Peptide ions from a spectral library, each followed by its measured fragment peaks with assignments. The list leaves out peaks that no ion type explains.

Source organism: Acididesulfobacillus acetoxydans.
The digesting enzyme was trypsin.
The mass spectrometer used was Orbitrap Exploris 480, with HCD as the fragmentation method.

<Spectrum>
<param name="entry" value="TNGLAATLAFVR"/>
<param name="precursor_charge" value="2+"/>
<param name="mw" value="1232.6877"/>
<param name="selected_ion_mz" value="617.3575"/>
<Mz>120.08 172.07 175.12 215.14 216.10 255.11 273.12 358.21 386.21 421.26 439.23 492.30 605.38 706.43 777.47 830.49 848.50 961.58 1018.61</Mz>
<int>8 4 10 6 25 7 44 8 5 5 4 14 15 38 60 7 100 13 41</int>
<ann>"F immonium" "internal-NG" "y1" "internal-TL" "b2" "b3-H2O" "b3" "a4" "b4" "y3" "b5-H2O" "y4" "y5" "y6" "y7" "y8-H2O" "y8" "y9" "y10"</ann>
</Spectrum>
Probability: 99%